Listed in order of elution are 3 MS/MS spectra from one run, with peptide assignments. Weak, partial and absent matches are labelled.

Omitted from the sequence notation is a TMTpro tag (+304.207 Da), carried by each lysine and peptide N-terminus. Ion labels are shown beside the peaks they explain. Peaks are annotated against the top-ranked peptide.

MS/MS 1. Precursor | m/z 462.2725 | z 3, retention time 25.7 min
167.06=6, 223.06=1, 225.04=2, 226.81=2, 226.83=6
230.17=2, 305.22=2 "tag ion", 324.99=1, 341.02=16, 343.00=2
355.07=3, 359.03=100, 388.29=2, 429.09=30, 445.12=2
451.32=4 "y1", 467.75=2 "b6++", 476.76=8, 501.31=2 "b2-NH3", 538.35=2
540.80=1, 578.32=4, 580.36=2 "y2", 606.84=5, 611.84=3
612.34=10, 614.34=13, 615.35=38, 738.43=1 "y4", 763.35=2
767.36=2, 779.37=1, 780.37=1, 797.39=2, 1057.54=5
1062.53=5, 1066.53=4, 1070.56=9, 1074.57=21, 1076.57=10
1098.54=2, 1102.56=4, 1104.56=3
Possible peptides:
#1 GREGTEK (confidence 0.45)
#2 GREAESK (confidence 0.10)
#3 anything else (confidence 0.45)
More than one sequence is compatible with the scan.

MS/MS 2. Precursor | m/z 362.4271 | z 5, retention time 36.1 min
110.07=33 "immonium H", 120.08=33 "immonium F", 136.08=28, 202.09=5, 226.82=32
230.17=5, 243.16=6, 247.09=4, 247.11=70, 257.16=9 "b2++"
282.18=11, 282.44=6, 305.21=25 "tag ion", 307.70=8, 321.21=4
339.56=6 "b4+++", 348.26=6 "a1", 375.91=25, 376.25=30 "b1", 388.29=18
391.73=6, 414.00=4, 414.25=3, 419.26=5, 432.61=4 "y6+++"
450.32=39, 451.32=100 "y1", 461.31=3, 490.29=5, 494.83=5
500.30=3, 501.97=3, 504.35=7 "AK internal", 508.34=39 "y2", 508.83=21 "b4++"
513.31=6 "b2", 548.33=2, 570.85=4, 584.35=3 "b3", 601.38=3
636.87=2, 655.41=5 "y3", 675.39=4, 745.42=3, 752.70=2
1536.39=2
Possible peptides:
#1 AHAKHFGK (confidence 0.95)
Precursor mass error: -2.6 ppm
Share of listed intensity explained: 51%
Bonds covered: 7 of 7

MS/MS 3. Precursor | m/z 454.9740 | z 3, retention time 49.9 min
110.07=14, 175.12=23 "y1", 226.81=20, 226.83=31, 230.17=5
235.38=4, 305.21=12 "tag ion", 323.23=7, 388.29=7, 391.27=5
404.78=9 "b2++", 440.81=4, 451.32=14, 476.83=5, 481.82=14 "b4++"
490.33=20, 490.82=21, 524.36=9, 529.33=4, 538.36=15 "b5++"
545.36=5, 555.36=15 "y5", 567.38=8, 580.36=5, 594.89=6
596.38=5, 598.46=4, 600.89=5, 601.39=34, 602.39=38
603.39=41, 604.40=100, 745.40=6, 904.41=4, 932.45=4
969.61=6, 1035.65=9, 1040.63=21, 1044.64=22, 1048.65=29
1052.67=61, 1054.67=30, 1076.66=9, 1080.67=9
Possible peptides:
#1 AKPGLLR (confidence 0.60)
#2 anything else (confidence 0.40)

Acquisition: The protein sample was treated with trypsin for digestion. What were the spectra measured on? Orbitrap Fusion Lumos.